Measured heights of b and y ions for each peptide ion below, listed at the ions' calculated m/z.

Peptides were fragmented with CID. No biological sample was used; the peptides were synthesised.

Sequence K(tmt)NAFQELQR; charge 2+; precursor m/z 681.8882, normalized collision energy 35
303.178 | 5 y2
345.710 | 3 b4^2
409.740 | 4 b5^2
416.262 | 42 y3
472.308 | 17 b2
474.261 | 14 b6^2
503.259 | 2 y8^2
530.803 | 13 b7^2
543.345 | 26 b3
545.304 | 12 y4
594.832 | 8 b8^2
673.363 | 100 y5
690.414 | 15 b4
818.472 | 24 b5
820.431 | 11 y6
891.468 | 16 y7
947.515 | 65 b6
1005.511 | 5 y8
1060.599 | 19 b7
1188.657 | 35 b8

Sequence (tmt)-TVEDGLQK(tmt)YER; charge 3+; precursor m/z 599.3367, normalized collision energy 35
175.119 | 2 y1
331.218 | 2 b1
412.745 | 2 y4^2
430.286 | 2 b2
467.225 | 2 y3
476.774 | 1 y5^2
533.316 | 2 y6^2
559.329 | 7 b3
561.827 | 100 y7^2
619.341 | 9 y8^2
665.393 | 6 b8^2
674.356 | 55 b4
683.862 | 2 y9^2
731.377 | 3 b5
733.396 | 4 y10^2
746.924 | 4 b9^2
811.445 | 24 b10^2
844.461 | 1 b6

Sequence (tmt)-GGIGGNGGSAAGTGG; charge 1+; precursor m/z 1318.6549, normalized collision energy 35
457.297 | 14 b3
514.319 | 8 b4
571.340 | 8 b5
685.383 | 33 b6
742.405 | 18 b7
799.426 | 26 b8
862.365 | 4 y12
886.458 | 54 b9
957.495 | 85 b10
975.449 | 2 y13
1028.532 | 100 b11
1032.470 | 5 y14
1085.554 | 44 b12
1186.601 | 57 b13
1243.623 | 36 b14

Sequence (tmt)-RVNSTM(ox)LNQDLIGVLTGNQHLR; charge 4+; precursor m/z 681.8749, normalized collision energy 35
288.203 | 4 y2
313.510 | 1 y8^3
343.711 | 1 b4^2
362.696 | 3 y6^2
386.271 | 1 b1
394.235 | 4 b5^2
413.220 | 8 y7^2
425.262 | 8 y3
440.930 | 1 y12^3
467.753 | 5 b6^2
469.762 | 14 y8^2
479.272 | 3 y13^3
485.340 | 3 b2
519.296 | 4 y9^2
521.958 | 1 y14^3
524.295 | 6 b7^2
547.807 | 13 y10^2
553.320 | 6 y4
559.973 | 4 y15^3
581.316 | 11 b8^2
597.667 | 5 y16^3
599.383 | 14 b3
604.349 | 9 y11^2
645.345 | 16 b9^2
646.679 | 15 y17^3
660.891 | 100 y12^2
667.363 | 48 y5
702.859 | 30 b10^2
709.372 | 10 y19^3
718.404 | 5 y13^2
724.385 | 34 y6
747.387 | 5 y20^3
759.401 | 71 b11^2
780.409 | 4 y21^3
782.434 | 6 y14^2
787.462 | 6 b5
813.099 | 18 b20^3
815.943 | 30 b12^2
825.433 | 33 y7
844.454 | 78 b13^2
850.794 | 23 b21^3
893.988 | 51 b14^2
895.997 | 8 y16^2
934.498 | 1 b6
938.517 | 18 y8
950.530 | 14 b15^2
969.515 | 1 y17^2
1001.054 | 4 b16^2
1029.564 | 1 b17^2
1037.585 | 3 y9
1094.607 | 9 y10
1150.615 | 3 b19^2
1207.691 | 6 y11

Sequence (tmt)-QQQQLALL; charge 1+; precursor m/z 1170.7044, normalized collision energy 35
358.229 | 2 b1
486.287 | 5 b2
614.346 | 10 b3
742.405 | 31 b4
855.489 | 46 b5
926.526 | 88 b6
1039.610 | 100 b7

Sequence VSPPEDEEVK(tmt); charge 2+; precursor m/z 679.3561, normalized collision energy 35
376.276 | 5 y1
475.344 | 1 y2
586.306 | 100 y8^2
604.387 | 1 y3
625.283 | 2 b6
629.822 | 10 y9^2
883.368 | 1 b8
982.436 | 2 b9

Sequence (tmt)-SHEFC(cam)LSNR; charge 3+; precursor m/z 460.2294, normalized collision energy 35
175.119 | 7 y1
227.634 | 18 b2^2
245.143 | 1 y4^2
289.162 | 8 y2
292.156 | 78 b3^2
317.202 | 9 b1
325.158 | 12 y5^2
365.690 | 73 b4^2
376.194 | 76 y3
398.692 | 22 y6^2
445.705 | 56 b5^2
489.278 | 88 y4
502.247 | 14 b6^2
531.743 | 3 y8^2
545.763 | 4 b7^2
583.304 | 50 b3
602.785 | 6 b8^2
649.309 | 100 y5
730.372 | 17 b4
796.377 | 33 y6
890.403 | 2 b5
925.420 | 3 y7

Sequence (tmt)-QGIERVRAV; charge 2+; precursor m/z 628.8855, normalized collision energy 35
345.224 | 4 y3
358.229 | 11 b1
407.243 | 3 b5^2
415.250 | 6 b2
444.293 | 9 y4
450.275 | 3 y8^2
456.777 | 3 b6^2
528.334 | 16 b3
534.827 | 85 b7^2
570.346 | 100 b8^2
600.394 | 47 y5
657.377 | 50 b4
729.437 | 3 y6
813.478 | 9 b5
842.521 | 3 y7
899.542 | 12 y8
912.546 | 3 b6

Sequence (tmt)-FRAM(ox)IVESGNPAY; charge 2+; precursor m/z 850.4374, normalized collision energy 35
350.171 | 20 y3
546.807 | 13 b7^2
675.856 | 100 b10^2
724.382 | 40 b11^2
737.310 | 13 y7
751.412 | 20 b4
759.900 | 87 b12^2
963.565 | 13 b6
1092.607 | 13 b7
1236.661 | 7 b9
1350.704 | 40 b10